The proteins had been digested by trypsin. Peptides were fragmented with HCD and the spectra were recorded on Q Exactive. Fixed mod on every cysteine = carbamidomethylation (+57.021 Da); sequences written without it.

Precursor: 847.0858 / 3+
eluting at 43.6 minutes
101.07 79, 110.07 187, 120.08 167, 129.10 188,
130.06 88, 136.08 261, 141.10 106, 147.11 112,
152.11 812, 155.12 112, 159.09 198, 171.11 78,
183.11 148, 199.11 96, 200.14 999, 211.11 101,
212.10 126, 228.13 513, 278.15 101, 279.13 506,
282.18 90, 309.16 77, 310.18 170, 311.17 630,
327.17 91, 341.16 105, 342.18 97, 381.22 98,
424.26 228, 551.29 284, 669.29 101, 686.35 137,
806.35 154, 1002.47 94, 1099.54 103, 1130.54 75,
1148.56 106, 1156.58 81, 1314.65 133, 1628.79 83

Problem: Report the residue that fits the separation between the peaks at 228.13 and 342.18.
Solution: The peaks are 114.05 apart, matching asparagine (N) with residue mass 114.04.

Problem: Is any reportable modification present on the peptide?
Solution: Yes. On the peptide: crotonylation on K15.

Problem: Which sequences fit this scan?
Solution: NINPTQTAAWQALQK[Crotonyl]HFDEMK, secure

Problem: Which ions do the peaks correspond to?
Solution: 147.11 y1, 278.15 y2, 669.29 y5, 806.35 y6, 1002.47 y7, 1130.54 y8, 1314.65 y10, 1628.79 y12, 1099.54 y18^2, 228.13 b2, 342.18 b3, 129.10 y1-H2O, 211.11 b2-NH3, 200.14 a2, 171.11 internal PT-CO, 199.11 internal PT, 212.10 internal NP, 309.16 internal PTQ-H2O, 327.17 internal PTQ, 101.07 imm(Q), 110.07 imm(H), 120.08 imm(F), 159.09 imm(W)

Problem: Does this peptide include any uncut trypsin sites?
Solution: Missed sites: 0.

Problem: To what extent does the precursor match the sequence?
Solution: Error +1.2 ppm vs. calculated m/z 847.0848.

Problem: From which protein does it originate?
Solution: Glucose-6-phosphate isomerase (pgi, P0A6T2), residues 3 to 23.